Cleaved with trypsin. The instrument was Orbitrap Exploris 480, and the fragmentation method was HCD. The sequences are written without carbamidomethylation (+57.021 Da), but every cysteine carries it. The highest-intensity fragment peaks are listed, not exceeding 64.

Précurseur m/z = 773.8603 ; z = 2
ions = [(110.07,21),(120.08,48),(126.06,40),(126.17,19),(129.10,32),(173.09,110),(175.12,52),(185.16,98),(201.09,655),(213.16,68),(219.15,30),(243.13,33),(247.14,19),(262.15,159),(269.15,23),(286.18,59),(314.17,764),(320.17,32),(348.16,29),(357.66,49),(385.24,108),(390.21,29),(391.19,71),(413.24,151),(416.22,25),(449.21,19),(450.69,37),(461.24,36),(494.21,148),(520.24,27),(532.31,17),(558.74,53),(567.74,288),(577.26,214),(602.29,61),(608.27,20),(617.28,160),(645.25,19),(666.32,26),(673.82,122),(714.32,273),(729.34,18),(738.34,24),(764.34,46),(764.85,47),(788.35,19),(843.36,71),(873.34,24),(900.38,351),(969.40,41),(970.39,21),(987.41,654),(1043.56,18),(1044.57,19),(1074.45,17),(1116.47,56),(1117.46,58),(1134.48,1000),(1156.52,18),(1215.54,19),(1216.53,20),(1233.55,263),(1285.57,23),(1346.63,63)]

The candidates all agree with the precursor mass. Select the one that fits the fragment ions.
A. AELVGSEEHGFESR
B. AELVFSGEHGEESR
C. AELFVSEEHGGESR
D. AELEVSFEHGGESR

B.

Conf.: 0.99
Ions assigned:
y10 1134.48
b3 314.17
b2 201.09
y9 987.41
y8 900.38
y10^2+ 567.74
y6 714.32
y11 1233.55
y5 577.26
y11^2+ 617.28
y2 262.15
b4 413.24
y9^2+ 494.21
y12^2+ 673.82
a2 173.09
a4 385.24
internal-LV-CO 185.16
y3 391.19
y7 843.36
internal-LV 213.16
y12 1346.63
a3 286.18
y10-NH3 1117.46
y10-H2O 1116.47
y10-H2O^2+ 558.74
y1 175.12
immonium F 120.08
precursor-H2O^2+ 764.85
y9-H2O 969.40
y8^2+ 450.69
internal-EL 243.13
internal-VF-CO 219.15
y4 520.24
y13^2+ 738.34
b12 1285.57
immonium H 110.07
y9-NH3 970.39
y11-H2O^2+ 608.27
y11-NH3 1216.53
internal-VF 247.14
y11-H2O 1215.54
y13-H2O^2+ 729.34
b11 1156.52